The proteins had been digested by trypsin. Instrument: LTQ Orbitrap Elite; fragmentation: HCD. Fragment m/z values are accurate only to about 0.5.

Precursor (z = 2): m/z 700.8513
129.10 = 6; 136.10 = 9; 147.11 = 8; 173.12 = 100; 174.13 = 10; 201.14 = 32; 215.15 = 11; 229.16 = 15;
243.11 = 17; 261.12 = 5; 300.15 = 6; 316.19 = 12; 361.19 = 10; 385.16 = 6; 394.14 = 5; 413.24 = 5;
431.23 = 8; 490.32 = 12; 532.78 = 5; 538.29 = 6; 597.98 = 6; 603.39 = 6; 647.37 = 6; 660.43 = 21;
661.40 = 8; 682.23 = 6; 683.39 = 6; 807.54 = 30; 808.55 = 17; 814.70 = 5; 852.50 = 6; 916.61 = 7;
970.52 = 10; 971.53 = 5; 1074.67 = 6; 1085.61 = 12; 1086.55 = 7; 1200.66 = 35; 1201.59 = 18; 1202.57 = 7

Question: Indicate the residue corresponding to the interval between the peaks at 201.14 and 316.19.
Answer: Here the gap is 115.05, a match for aspartate (D) with its residue mass of 115.03.

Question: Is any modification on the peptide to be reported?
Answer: No, nothing to report.

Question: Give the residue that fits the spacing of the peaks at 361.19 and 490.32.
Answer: Measured gap 129.13 versus residue mass 129.04: a match to glutamate (E).

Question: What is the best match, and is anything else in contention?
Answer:
  SLDDYFGLETLK (prob. 99%)

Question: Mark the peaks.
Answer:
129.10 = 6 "y1-H2O"; 136.10 = 9 "Y immonium"; 147.11 = 8 "y1"; 173.12 = 100 "a2"; 174.13 = 10 "?"; 201.14 = 32 "b2"; 215.15 = 11 "?"; 229.16 = 15 "?";
243.11 = 17 "y2-NH3"; 261.12 = 5 "?"; 300.15 = 6 "?"; 316.19 = 12 "b3"; 361.19 = 10 "y3"; 385.16 = 6 "?"; 394.14 = 5 "?"; 413.24 = 5 "b4-H2O";
431.23 = 8 "b4"; 490.32 = 12 "y4"; 532.78 = 5 "?"; 538.29 = 6 "?"; 597.98 = 6 "?"; 603.39 = 6 "y5"; 647.37 = 6 "?"; 660.43 = 21 "y6";
661.40 = 8 "y6 13C"; 682.23 = 6 "?"; 683.39 = 6 "?"; 807.54 = 30 "y7"; 808.55 = 17 "y7 13C"; 814.70 = 5 "?"; 852.50 = 6 "?"; 916.61 = 7 "?";
970.52 = 10 "y8"; 971.53 = 5 "y8 13C"; 1074.67 = 6 "?"; 1085.61 = 12 "y9"; 1086.55 = 7 "y9 13C"; 1200.66 = 35 "y10"; 1201.59 = 18 "y10 13C"; 1202.57 = 7 "?"

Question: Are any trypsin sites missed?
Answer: No missed sites.

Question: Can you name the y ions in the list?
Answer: y1, y3, y4, y5, y6, y7, y8, y9 and y10.

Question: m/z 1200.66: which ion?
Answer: The peak at m/z 1200.66 is assigned to y10, which represents the last 10 residues (DDYFGLETLK), charge 1+.

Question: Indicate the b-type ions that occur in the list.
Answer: b2, b3 and b4.